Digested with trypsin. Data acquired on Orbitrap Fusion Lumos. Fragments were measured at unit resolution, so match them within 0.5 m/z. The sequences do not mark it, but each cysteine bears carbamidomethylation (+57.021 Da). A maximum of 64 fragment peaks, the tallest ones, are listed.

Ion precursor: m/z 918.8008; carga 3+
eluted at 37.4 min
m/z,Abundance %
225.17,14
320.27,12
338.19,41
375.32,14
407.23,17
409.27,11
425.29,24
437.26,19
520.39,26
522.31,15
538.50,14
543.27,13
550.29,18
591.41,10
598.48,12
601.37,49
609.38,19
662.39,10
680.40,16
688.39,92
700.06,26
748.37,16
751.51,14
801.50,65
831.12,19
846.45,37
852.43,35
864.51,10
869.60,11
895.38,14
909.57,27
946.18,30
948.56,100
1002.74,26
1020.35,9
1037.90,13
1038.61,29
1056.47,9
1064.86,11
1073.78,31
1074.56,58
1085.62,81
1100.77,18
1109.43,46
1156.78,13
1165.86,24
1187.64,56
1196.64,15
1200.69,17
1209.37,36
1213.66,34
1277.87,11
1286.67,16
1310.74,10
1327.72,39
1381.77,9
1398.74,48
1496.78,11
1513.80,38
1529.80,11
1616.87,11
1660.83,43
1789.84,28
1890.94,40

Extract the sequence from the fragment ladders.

For precursor m/z 918.8008 and charge 3+: neutral mass 2753.381 Da.

Here is the y series, read from the C-terminus and starting from water plus a proton (19.018):
y(n) 375.32: +356.30 = a stretch of undetermined residues
y(n) 601.37: +226.05 = a gap that could be E + P, or L/I + L/I
y(n) 688.39: +87.02 = S
y(n) 801.50: +113.11 = L/I
y(n) 948.56: +147.06 = F
y(n) 1085.62: +137.06 = H
y(n) 1213.66: +128.04 = K/Q
y(n) 1327.72: +114.06 = N
y(n) 1398.74: +71.02 = A
y(n) 1513.80: +115.06 = D
y(n) 1660.83: +147.03 = F
y(n) 1789.84: +129.01 = E
y(n) 1890.94: +101.10 = T
Whole peptide (MH+) minus the last y ion: 863.45 = a stretch of undetermined residues

Start at 1.007 (a proton) and follow the b series from the N-terminus:
b(n) 338.19: +337.18 = a stretch of undetermined residues
b(n) 425.29: +87.10 = S
b(n) 609.38: +184.09 = a gap that could be A + L/I, or P + S
b(n) 680.40: +71.02 = A
b(n) 751.51: +71.11 = A
b(n) 864.51: +113.00 = L/I

From these steps alone: <gap 337.18>S<gap 184.09>AALTEFDAN(K/Q)HFLS<gap 226.05><gap 356.30>. Read L as L or I.

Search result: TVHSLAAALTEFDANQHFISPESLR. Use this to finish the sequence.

337.18 Da is TVH, whose residues add up to 337.175.
184.09 Da is LA, whose residues add up to 184.121.
226.05 Da is PE, whose residues add up to 226.095.
356.30 Da is SLR, whose residues add up to 356.217.
Whole peptide: calculated 2753.377 Da, measured 2753.381.

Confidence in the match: near certain
Annotation:
b(3)-18 320.27
b(3) 338.19
y(3) 375.32
b(4)-18 407.23
b(4) 425.29
b(5)-18 520.39
y(9)^2+ 543.27
b(6)-18 591.41
y(5) 601.37
b(6) 609.38
b(7)-18 662.39
b(7) 680.40
y(6) 688.39
y(12)^2+ 700.06
y(13)-18^2+ 748.37
b(8) 751.51
y(7) 801.50
y(14)^2+ 831.12
y(23)^3+ 852.43
b(9) 864.51
y(16)^2+ 946.18
y(8) 948.56
y(17)^2+ 1002.74
y(18)^2+ 1037.90
y(19)^2+ 1073.78
y(9) 1085.62
y(20)^2+ 1109.43
y(21)-18^2+ 1156.78
y(21)^2+ 1165.86
y(10)-17 1196.64
y(22)^2+ 1209.37
y(10) 1213.66
y(23)^2+ 1277.87
y(11)-17 1310.74
y(11) 1327.72
y(12)-17 1381.77
y(12) 1398.74
y(13)-17 1496.78
y(13) 1513.80
y(14) 1660.83
y(15) 1789.84
y(16) 1890.94